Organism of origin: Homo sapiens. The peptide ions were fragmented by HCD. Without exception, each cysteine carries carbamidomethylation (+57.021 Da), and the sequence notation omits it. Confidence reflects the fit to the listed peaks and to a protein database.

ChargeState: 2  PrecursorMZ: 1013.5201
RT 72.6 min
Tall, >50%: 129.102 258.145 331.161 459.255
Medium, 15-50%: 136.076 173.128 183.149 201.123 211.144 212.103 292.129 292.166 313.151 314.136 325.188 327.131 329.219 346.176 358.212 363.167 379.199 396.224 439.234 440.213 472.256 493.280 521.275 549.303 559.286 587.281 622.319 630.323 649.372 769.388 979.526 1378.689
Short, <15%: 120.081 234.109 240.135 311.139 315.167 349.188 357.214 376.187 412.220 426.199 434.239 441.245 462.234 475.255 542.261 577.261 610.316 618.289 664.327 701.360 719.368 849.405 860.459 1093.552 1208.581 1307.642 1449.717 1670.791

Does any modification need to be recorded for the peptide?
No modification to report.

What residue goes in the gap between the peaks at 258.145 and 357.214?
Measured gap 99.069 versus residue mass 99.068: a match to valine (V).

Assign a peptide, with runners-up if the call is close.
SLGVGYAAVDNPIFYKPNT
ID confidence: high

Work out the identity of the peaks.
120.081 → imm(F)
136.076 → imm(Y)
173.128 → a2
183.149 → internal PI-CO
201.123 → b2
211.144 → internal PI
212.103 → internal NP
234.109 → y2
240.135 → b3-H2O
258.145 → b3
292.129 → internal GYA
292.166 → internal YK
311.139 → internal FY
313.151 → y3-H2O
314.136 → y3-NH3
325.188 → internal NPI
327.131 → internal DNP
329.219 → a4
331.161 → y3
357.214 → b4
358.212 → internal PIF
363.167 → internal GYAA
396.224 → b5-H2O
426.199 → internal VDNP
439.234 → internal FYK
440.213 → internal DNPI
441.245 → y4-H2O
459.255 → y4
472.256 → internal NPIF
521.275 → internal PIFY
559.286 → b6-H2O
622.319 → y5
630.323 → b7-H2O
649.372 → internal PIFYK
701.360 → b8-H2O
719.368 → b8
769.388 → y6
979.526 → y8
1093.552 → y9
1208.581 → y10
1307.642 → y11
1378.689 → y12
1449.717 → y13

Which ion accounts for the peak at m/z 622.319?
The signal at m/z 622.319 corresponds to y5, namely the last 5 residues (YKPNT), charge 1+.

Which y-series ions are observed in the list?
y2, y3, y4, y5, y6, y8, y9, y10, y11, y12 and y13.

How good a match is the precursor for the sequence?
The expected m/z is 1013.5176, making the error +2.4 ppm.